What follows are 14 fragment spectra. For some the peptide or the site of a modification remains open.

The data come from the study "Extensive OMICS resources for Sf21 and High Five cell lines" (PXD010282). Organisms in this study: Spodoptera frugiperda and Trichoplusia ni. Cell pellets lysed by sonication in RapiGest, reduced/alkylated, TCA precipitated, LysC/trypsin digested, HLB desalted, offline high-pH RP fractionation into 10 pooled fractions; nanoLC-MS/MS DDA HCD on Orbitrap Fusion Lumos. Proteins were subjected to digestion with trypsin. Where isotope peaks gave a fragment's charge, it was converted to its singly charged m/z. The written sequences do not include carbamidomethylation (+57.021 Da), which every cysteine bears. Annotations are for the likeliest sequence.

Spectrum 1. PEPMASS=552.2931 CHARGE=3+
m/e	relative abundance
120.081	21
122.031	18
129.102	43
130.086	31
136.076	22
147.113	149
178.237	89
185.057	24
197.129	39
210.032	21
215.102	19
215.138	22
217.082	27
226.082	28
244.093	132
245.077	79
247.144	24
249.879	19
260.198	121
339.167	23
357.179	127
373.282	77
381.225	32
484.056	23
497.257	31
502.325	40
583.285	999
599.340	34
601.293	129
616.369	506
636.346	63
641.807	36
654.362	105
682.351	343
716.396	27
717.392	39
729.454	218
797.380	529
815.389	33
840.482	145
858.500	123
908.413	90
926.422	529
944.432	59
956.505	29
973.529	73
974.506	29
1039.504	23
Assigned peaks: 147.113 -> y1 +K, 260.198 -> y2 +L, 373.282 -> y3 +L, 502.325 -> y4 +E, 616.369 -> y5 +N, 729.454 -> y6 +L, 858.500 -> y7 +E, 973.529 -> y8 +D, 381.225 -> b3 +[-18.0106]-ELR, 583.285 -> b5 +SD, 682.351 -> b6 +V, 797.380 -> b7 +D, 926.422 -> b8 +E, 1039.504 -> b9 +L, 641.807 -> b11++ +NE, 129.102 -> y1-H2O, 130.086 -> y1-NH3, 599.340 -> y5-NH3, 840.482 -> y7-H2O, 956.505 -> y8-NH3, 908.413 -> b8-H2O, 197.129 -> a2, 654.362 -> a6, 215.102 -> DV internal, 217.082 -> DE-CO internal, 226.082 -> NE-H2O internal, 244.093 -> NE internal, 245.077 -> DE internal, 339.167 -> ELN-H2O internal, 357.179 -> ELN internal
Suggested sequence: [-18.0106]-ELRSDVDELNELLK
Match confidence: 70%

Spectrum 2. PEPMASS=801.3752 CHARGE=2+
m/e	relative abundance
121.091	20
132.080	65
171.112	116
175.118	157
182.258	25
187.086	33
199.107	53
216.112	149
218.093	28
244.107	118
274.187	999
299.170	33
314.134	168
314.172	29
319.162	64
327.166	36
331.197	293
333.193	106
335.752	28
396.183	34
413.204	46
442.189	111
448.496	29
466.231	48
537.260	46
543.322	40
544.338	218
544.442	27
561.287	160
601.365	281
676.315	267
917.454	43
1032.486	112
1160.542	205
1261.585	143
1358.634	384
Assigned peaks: 331.197 -> y3 +PSK, 561.287 -> y5 +TE, 676.315 -> y6 +N[+0.9840], 917.454 -> y8 +IQ, 1032.486 -> y9 +D, 1160.542 -> y11 +GA, 1261.585 -> y12 +T, 1358.634 -> y13 +P, 244.107 -> b2 +GW, 314.172 -> y3-NH3, 216.112 -> a2, 171.112 -> PT-CO internal, 199.107 -> PT internal, 314.134 -> EPS internal, 327.166 -> PTGA internal, 442.189 -> PTGAD internal
Suggested sequence: GWPTGADIQN[+0.9840]TEPSK
Match confidence: 99%
PTMs: deamidation on N10
Elemental formula: C69H104N18O26
Error: -0.7 ppm
Explained intensity: 51%

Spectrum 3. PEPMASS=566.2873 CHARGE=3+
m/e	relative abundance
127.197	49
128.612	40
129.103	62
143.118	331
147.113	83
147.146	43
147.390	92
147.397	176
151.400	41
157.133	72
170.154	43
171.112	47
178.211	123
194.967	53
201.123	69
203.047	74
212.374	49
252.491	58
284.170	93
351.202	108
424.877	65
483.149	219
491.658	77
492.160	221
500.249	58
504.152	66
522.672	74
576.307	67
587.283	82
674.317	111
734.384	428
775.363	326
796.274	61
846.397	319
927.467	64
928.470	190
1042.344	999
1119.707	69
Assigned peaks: 147.113 -> y1 +K, 284.170 -> y2 +H, 500.249 -> y4 +TN[+0.9840], 587.283 -> y5 +S, 674.317 -> y6 +S, 775.363 -> y7 +T, 846.397 -> y8 +A, 129.103 -> y1-H2O, 927.467 -> y9-H2O, 734.384 -> b8-H2O
Suggested sequence: QPGIGIADVATSSTN[+0.9840]HK
Match confidence: 85%
PTMs: deamidation on N15
Elemental formula: C71H117N21O27
Error: -1.6 ppm
Explained intensity: 31%

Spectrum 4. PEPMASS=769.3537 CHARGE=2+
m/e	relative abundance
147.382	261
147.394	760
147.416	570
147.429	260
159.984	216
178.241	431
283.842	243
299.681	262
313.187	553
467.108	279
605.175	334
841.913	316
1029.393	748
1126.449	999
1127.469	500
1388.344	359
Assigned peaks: 1029.393 -> y9, 1126.449 -> y10 +P, 313.187 -> b3 +IAQ, 1127.469 -> b11
Suggested sequence: IAQVPN[+0.9840]DDGDTYTK
Match confidence: 65%

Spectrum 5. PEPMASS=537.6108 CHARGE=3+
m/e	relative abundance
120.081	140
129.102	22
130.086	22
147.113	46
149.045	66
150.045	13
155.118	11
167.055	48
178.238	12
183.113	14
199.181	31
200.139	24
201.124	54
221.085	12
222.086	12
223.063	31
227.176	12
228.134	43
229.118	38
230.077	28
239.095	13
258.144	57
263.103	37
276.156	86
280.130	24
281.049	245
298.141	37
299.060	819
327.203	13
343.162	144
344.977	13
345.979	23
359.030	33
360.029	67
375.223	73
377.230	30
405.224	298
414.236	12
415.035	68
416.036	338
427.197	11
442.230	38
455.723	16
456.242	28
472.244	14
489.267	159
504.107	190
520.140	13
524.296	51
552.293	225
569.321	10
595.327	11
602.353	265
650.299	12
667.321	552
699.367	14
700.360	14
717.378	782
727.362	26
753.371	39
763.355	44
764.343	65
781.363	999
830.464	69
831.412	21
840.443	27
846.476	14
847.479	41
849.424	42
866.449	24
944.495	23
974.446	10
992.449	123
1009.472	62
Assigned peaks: 147.113 -> y1 +K, 276.156 -> y2 +E, 375.223 -> y3 +V, 489.267 -> y4 +N, 602.353 -> y5 +L, 717.378 -> y6 +D, 830.464 -> y7 +I, 405.224 -> b3 +RTF, 552.293 -> b4 +F, 667.321 -> b5 +D, 781.363 -> b6 +N, 1009.472 -> b8 +ID, 129.102 -> y1-H2O, 130.086 -> y1-NH3, 258.144 -> y2-H2O, 472.244 -> y4-NH3, 699.367 -> y6-H2O, 650.299 -> b5-NH3, 763.355 -> b6-H2O, 764.343 -> b6-NH3, 992.449 -> b8-NH3, 377.230 -> a3, 524.296 -> a4, 753.371 -> a6, 200.139 -> NI-CO internal, 201.124 -> ID-CO internal, 228.134 -> NI internal, 229.118 -> ID internal, 230.077 -> DN internal, 263.103 -> FD internal, 327.203 -> LNV internal, 343.162 -> DNI internal, 442.230 -> DLNV internal, 456.242 -> NIDL internal, 120.081 -> F immonium
Suggested sequence: RTFFDNIDLNVEK
Match confidence: 99%
PTMs: none
Elemental formula: C72H111N19O23
Error: +0.3 ppm
Explained intensity: 66%

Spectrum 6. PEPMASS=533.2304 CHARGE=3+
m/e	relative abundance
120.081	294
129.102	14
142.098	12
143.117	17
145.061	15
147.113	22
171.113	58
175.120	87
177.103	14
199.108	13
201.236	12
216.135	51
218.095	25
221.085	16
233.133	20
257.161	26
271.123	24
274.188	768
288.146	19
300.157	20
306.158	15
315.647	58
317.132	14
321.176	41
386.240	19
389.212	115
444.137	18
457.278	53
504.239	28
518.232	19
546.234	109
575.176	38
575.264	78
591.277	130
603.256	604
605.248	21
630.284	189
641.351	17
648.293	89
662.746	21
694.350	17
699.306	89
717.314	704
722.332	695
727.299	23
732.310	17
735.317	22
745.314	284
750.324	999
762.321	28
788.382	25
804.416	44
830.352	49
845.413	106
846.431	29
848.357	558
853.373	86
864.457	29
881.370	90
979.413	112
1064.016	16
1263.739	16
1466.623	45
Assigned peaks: -
Suggested sequence: no reliable match

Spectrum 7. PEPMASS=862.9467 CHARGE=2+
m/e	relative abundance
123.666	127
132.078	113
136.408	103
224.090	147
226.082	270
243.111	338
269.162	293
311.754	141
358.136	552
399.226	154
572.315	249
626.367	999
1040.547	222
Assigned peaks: 269.162 -> y2 +HI, 626.367 -> y5 +PLF, 243.111 -> b2 +NQ, 358.136 -> b3 +D, 226.082 -> b2-NH3
Suggested sequence: NQDVDIVDTVPLFHI
Match confidence: 90%
PTMs: none
Elemental formula: C78H121N19O25
Error: +0.4 ppm
Explained intensity: 66%

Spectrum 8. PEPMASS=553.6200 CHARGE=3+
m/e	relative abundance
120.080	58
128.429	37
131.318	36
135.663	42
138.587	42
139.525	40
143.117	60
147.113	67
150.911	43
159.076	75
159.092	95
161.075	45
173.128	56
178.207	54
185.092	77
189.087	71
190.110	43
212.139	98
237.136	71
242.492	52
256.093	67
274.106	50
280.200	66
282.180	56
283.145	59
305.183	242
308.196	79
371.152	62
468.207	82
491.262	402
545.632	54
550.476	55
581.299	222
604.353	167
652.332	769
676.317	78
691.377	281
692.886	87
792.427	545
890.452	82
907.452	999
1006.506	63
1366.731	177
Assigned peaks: 147.113 -> y1 +K, 305.183 -> y3 +GT, 491.262 -> y4 +W, 604.353 -> y5 +L, 691.377 -> y6 +S, 792.427 -> y7 +T, 907.452 -> y8 +D, 1006.506 -> y9 +V, 692.886 -> y13++, 159.076 -> b2 +AS, 274.106 -> b3 +D, 371.152 -> b4 +P, 468.207 -> b5 +P, 581.299 -> b6 +I, 652.332 -> b7 +A, 1366.731 -> y13-H2O, 256.093 -> b3-H2O, 189.087 -> TS internal, 282.180 -> PIA internal, 308.196 -> PPI internal, 159.092 -> W immonium
Suggested sequence: ASDPPIAVDTSLWGTK at M+1
Match confidence: 99%
PTMs: none
Elemental formula: C74H116N18O25
Explained intensity: 79%

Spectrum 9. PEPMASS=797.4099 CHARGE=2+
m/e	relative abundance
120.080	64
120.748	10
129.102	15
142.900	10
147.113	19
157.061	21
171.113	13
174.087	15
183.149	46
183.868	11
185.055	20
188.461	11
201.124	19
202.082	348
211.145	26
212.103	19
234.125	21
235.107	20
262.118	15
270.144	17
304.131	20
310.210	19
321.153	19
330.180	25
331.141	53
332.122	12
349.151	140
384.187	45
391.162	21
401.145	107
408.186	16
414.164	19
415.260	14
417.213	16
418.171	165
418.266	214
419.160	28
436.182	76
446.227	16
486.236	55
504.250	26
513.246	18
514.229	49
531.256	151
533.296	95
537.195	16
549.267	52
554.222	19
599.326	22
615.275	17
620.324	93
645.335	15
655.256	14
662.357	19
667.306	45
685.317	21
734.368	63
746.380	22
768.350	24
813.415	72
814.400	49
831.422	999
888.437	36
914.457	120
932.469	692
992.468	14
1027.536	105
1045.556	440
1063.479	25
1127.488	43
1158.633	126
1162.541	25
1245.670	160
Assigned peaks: 147.113 -> y1 +K, 418.266 -> y4 +GTI, 533.296 -> y5 +N[+0.9840], 620.324 -> y6 +S, 734.368 -> y7 +N, 831.422 -> y8 +P, 932.469 -> y9 +T, 1045.556 -> y10 +L, 1158.633 -> y11 +L, 1245.670 -> y12 +S, 202.082 -> b2 +SN, 349.151 -> b3 +F, 436.182 -> b4 +S, 549.267 -> b5 +L, 662.357 -> b6 +L, 129.102 -> y1-H2O, 813.415 -> y8-H2O, 814.400 -> y8-NH3, 914.457 -> y9-H2O, 1027.536 -> y10-H2O, 185.055 -> b2-NH3, 331.141 -> b3-H2O, 332.122 -> b3-NH3, 418.171 -> b4-H2O, 419.160 -> b4-NH3, 531.256 -> b5-H2O, 174.087 -> a2, 321.153 -> a3, 408.186 -> a4, 201.124 -> SL internal, 212.103 -> PN internal, 234.125 -> NF-CO internal, 235.107 -> FS internal, 262.118 -> NF internal, 414.164 -> PNSN[+0.9840] internal, 120.080 -> F immonium
Suggested sequence: SNFSLLTPNSN[+0.9840]GTIK
Match confidence: 99%
PTMs: deamidation on N11
Elemental formula: C69H112N18O25
Error: +0.4 ppm
Explained intensity: 83%

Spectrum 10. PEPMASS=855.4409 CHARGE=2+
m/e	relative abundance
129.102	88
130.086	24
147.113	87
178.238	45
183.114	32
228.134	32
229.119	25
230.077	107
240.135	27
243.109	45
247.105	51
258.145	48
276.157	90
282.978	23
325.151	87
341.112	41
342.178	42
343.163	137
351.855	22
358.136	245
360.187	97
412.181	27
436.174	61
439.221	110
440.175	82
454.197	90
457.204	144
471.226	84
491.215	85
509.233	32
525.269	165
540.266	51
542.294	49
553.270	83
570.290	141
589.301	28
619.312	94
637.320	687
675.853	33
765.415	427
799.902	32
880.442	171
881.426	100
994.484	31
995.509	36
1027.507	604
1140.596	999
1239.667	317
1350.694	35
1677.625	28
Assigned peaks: 147.113 -> y1 +K, 276.157 -> y2 +E, 439.221 -> y3 +Y, 540.266 -> y4 +T, 637.320 -> y5 +P, 765.415 -> y6 +K, 880.442 -> y7 +D, 1027.507 -> y8 +F, 1140.596 -> y9 +L, 1239.667 -> y10 +V, 229.119 -> b2 +LN[+0.9840], 343.163 -> b3 +N, 471.226 -> b4 +Q, 570.290 -> b5 +V, 129.102 -> y1-H2O, 130.086 -> y1-NH3, 258.145 -> y2-H2O, 619.312 -> y5-H2O, 1350.694 -> y11-NH3, 675.853 -> y11-NH3++, 325.151 -> b3-H2O, 454.197 -> b4-NH3, 553.270 -> b5-NH3, 542.294 -> a5, 228.134 -> QV internal, 230.077 -> N[+0.9840]N internal, 243.109 -> NQ internal, 342.178 -> NQV internal, 358.136 -> N[+0.9840]NQ internal, 457.204 -> N[+0.9840]NQV internal, 491.215 -> PTYE internal
Suggested sequence: LN[+0.9840]NQVLFDKPTYEK
Match confidence: 55%
Not ruled out: LNN[+0.9840]QVLFDKPTYEK (prob. 35%)

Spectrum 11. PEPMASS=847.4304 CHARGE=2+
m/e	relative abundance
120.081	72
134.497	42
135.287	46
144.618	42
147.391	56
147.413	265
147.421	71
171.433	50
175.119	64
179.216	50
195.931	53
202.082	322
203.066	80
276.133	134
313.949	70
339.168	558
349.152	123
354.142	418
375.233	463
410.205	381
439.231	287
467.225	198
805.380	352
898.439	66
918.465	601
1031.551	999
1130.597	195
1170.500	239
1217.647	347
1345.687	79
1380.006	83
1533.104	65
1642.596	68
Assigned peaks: 175.119 -> y1 +R, 375.233 -> y3 +SL, 805.380 -> y7, 918.465 -> y8 +I, 1031.551 -> y9 +I, 1217.647 -> y11 +SV, 1345.687 -> y12 +Q, 202.082 -> b2 +SN, 349.152 -> b3 +F, 203.066 -> N[+0.9840]S internal, 276.133 -> FQ internal, 120.081 -> F immonium
Suggested sequence: SNFQSVIINSNN[+0.9840]SLR
Match confidence: 85%
Not ruled out: SNFQSVIIN[+0.9840]SNNSLR (prob. 5%); SNFQSVIINSN[+0.9840]NSLR (prob. 5%)
PTMs: deamidation on N12
Elemental formula: C71H116N22O26
Error: +1.8 ppm
Explained intensity: 52%

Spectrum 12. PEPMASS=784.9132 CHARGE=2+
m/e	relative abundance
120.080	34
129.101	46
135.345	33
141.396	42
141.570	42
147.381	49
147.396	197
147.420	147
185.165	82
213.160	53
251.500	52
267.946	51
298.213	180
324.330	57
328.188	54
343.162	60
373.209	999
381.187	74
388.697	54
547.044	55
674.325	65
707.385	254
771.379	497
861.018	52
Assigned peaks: 381.187 -> y3 +SM[+15.9949]K, 674.325 -> y6 +GHV, 771.379 -> y7 +P, 213.160 -> b2 +VL, 328.188 -> b3 +D, 129.101 -> y1-H2O, 707.385 -> y7-CH4SO, 185.165 -> a2, 343.162 -> LDN internal
Suggested sequence: VLDNIEIPGHVSM[+15.9949]K at M+1
Match confidence: 80%

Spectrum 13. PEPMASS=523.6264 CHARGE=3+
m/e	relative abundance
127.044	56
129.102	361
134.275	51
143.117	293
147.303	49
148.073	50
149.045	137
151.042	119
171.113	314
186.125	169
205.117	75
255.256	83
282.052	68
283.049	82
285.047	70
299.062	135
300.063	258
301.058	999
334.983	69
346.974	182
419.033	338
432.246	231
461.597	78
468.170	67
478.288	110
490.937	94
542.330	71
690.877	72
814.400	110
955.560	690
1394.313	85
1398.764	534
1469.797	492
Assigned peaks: 432.246 -> y4, 955.560 -> y9, 478.288 -> y9++, 542.330 -> y10++ +K, 1398.764 -> y13 +EEG, 1469.797 -> y14 +A, 171.113 -> b2 +VA, 129.102 -> y1-H2O, 690.877 -> y13-H2O++, 143.117 -> a2, 186.125 -> GK internal
Suggested sequence: VAEEGKPANLKN[+0.9840]GLK
Match confidence: 80%

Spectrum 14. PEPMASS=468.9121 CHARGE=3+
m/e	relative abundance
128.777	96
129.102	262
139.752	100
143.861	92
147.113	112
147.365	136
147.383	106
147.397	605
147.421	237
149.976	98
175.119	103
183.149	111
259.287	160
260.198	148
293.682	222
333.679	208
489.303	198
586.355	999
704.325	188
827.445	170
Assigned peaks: 147.113 -> y1 +K, 260.198 -> y2 +L, 489.303 -> y4 +TQ, 586.355 -> y5 +P, 293.682 -> y5++, 704.325 -> b6, 129.102 -> y1-H2O
Suggested sequence: KVTMEDNPTQLK at M+1
Match confidence: 90%
PTMs: none
Elemental formula: C59H102N16O21S
Explained intensity: 49%